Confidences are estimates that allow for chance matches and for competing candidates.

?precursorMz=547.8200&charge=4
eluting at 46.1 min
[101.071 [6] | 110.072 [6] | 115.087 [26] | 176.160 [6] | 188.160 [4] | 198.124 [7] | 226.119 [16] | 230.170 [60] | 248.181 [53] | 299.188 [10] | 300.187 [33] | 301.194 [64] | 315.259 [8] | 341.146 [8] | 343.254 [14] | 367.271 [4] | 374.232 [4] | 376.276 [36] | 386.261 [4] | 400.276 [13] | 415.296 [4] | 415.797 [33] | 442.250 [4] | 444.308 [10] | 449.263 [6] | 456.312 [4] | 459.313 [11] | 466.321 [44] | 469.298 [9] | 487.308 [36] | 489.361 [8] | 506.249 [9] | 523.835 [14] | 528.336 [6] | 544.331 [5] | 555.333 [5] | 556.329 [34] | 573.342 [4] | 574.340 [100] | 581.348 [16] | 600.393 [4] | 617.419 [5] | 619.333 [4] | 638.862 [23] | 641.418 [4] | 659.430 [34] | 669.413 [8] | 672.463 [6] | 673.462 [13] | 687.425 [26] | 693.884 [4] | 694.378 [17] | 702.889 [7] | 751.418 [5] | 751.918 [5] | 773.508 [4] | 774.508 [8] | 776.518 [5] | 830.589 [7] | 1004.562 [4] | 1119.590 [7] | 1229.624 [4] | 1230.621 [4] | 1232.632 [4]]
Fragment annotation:
376.276  y1 +K[+229.1629]
367.271  y2 2+ +K[+229.1629]
830.589  y3 +P
415.797  y3 2+
466.321  y4 2+ +T
523.835  y5 2+ +D
581.348  y6 2+ +D
638.862  y7 2+ +D
702.889  y8 2+ +Q
751.418  y9 2+ +P
343.254  b1 +[+229.1629]-L
400.276  b2 +G
487.308  b3 +S
574.340  b4 +S
687.425  b5 +L
693.884  y8-H2O 2+
694.378  y8-NH3 2+
469.298  b3-H2O
556.329  b4-H2O
669.413  b5-H2O
315.259  a1
459.313  a3
659.430  a5
198.124  internal PQ-CO
226.119  internal PQ
341.146  internal PQD
101.071  Imm-Q
230.170  tag ion
751.918  y9 2+ M+1
Candidates, best first:
  [+229.1629]-LGSSLPQDDDTPK[+229.1629]K[+229.1629] (high, 99%)
PTMs: a TMT 6/10/11-plex tag on the N-terminus, a TMT 6/10/11-plex tag on K13 and a TMT 6/10/11-plex tag on K14; Calculated mass: 2187.2355 Da; Error: +7.0 ppm; Share of listed intensity explained: 63%; Bond coverage: 13 of 13; Source protein: Transforming acidic coiled-coil-containing protein 2 (Tacc2, Q9JJG0); Residues: 733-746

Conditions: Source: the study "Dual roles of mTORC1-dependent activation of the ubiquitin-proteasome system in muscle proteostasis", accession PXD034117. Source organism: Mus musculus. Sample conditions: material: skeletal muscle. The protease here was trypsin. The instrument was Q Exactive HF.